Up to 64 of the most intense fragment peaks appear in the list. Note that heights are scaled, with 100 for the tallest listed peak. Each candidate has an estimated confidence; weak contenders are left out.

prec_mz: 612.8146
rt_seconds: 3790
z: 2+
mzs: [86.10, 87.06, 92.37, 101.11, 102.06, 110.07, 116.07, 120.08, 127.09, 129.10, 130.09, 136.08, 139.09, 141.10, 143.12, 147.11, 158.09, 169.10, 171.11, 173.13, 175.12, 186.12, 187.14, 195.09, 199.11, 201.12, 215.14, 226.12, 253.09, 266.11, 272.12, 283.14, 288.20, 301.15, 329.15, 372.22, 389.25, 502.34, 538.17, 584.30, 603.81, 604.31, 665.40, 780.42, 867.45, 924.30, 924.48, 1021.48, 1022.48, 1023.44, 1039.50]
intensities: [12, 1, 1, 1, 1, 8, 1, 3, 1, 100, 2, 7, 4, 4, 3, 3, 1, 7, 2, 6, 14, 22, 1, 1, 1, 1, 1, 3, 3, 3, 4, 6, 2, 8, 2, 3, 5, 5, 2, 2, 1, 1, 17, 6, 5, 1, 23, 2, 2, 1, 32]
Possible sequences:
  GKDGSDYITLR | almost certain, 99%
Formula: C52H85N15O19; Theoretical neutral mass: 1223.6146 Da; Precursor error: +0.0 ppm; Order not shown by the fragments: none
Assignments:
L/I immonium	86.10
K immonium	101.11
Y immonium	136.08
y1-NH3	158.09
b2-NH3	169.10
y1	175.12
b2	186.12
int. IT-CO	187.14
int. IT	215.14
b3-H2O	283.14
y2	288.20
b3	301.15
y3-NH3	372.22
y3	389.25
y4	502.34
y10++	584.30
prec-H2O++	603.81
prec-NH3++	604.31
y5	665.40
y6	780.42
y7	867.45
y8	924.48
y9-NH3	1022.48
y9	1039.50

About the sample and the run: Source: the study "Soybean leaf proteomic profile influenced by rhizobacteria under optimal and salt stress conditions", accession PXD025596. Species: Glycine max. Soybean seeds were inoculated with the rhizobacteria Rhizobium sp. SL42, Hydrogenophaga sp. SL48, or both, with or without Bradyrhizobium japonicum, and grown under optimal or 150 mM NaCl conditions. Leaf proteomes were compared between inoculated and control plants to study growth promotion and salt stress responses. Conditions of this sample: material: leaf; setting: growth chamber, vermiculite; time: 28 days after planting. Enzymatic digestion was performed using trypsin. Mass spectrometer used: Q Exactive HF.